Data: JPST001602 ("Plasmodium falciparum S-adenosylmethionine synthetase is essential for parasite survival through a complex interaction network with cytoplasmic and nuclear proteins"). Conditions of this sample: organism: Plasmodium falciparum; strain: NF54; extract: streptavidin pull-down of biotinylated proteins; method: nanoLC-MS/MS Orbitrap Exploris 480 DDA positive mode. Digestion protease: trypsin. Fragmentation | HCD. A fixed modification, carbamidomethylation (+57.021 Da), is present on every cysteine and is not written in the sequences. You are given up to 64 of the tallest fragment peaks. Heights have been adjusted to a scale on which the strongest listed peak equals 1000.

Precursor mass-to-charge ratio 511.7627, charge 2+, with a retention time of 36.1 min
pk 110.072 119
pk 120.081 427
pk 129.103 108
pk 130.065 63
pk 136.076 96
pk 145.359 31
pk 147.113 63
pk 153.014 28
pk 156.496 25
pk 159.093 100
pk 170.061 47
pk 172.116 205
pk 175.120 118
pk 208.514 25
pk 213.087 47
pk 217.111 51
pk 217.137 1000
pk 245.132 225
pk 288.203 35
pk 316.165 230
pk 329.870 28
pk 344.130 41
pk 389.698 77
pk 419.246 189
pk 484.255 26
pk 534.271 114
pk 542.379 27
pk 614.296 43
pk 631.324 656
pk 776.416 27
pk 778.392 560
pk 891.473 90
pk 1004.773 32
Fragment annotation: 120.08: immonium F | 175.12: y(1) | 213.09: PD internal | 217.14: a(2) | 245.13: b(2) | 288.20: y(2) | 316.17: y(5)²⁺ | 344.13: PDM internal | 389.70: y(6)²⁺ | 419.25: y(3) | 534.27: y(4) | 614.30: y(5)-NH3 | 631.32: y(5) | 778.39: y(6) | 891.47: y(7)
Peptide: MIFPDMLR
Conf.: secure
Chemical formula: C46H75N11O11S2
Monoisotopic mass: 1021.5089 Da
Error: +1.9 ppm
Backbone bonds with an ion: 7 of 7
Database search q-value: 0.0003
Precursor neutral mass: 1021.511 Da
Cleavage: one end was not made by the enzyme
Stretches of unproven order: none